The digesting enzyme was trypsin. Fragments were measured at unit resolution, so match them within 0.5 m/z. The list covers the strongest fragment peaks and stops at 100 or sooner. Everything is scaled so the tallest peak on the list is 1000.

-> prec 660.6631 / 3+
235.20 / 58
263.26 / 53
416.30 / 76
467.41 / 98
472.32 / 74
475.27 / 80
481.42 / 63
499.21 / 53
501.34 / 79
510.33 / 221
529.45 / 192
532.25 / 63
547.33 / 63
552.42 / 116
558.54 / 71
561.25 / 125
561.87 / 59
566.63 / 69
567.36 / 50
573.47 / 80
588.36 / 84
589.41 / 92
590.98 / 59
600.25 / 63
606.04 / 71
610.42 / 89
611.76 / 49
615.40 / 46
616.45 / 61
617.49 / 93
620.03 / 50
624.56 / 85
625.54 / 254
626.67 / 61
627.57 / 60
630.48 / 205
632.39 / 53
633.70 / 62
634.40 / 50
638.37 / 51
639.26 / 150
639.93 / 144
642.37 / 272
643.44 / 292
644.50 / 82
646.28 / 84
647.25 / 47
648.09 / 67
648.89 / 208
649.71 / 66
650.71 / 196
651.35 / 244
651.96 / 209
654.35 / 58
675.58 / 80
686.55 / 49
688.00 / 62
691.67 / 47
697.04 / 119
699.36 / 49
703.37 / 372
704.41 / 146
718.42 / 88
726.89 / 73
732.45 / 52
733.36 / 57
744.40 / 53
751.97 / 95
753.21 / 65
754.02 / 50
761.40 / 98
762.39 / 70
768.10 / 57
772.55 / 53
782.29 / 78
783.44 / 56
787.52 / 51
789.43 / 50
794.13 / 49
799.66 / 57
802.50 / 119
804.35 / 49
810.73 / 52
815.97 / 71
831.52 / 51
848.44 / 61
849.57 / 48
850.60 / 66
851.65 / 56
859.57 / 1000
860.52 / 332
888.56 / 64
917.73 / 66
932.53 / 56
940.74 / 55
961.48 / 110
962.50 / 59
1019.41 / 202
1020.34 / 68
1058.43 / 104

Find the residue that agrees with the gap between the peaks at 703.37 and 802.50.
The spacing comes out at 99.13. That corresponds to valine (V), residue mass 99.07.

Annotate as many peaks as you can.
| m/z | ion |
|---|---|
| 235.20 | a2 |
| 475.27 | y4 |
| 510.33 | y9^2 |
| 552.42 | b10-18^2 |
| 561.25 | b10^2 |
| 588.36 | y5 |
| 610.42 | y11^2 |
| 630.48 | b12-18^2 |
| 632.39 | b6 |
| 639.26 | b12^2 |
| 697.04 | b13^2 |
| 703.37 | y6 |
| 704.41 | y6 isotope |
| 751.97 | y14^2 |
| 761.40 | b7 |
| 802.50 | y7 |
| 815.97 | y15^2 |
| 848.44 | b8 |
| 859.57 | y16^2 or y8 |
| 961.48 | b9 |
| 962.50 | b9 isotope |
| 1019.41 | y9 |
| 1020.34 | y9 isotope |

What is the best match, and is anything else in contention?
VYSKGPESLC[+57.0215]GVDLDVNK
Estimated probability: 99%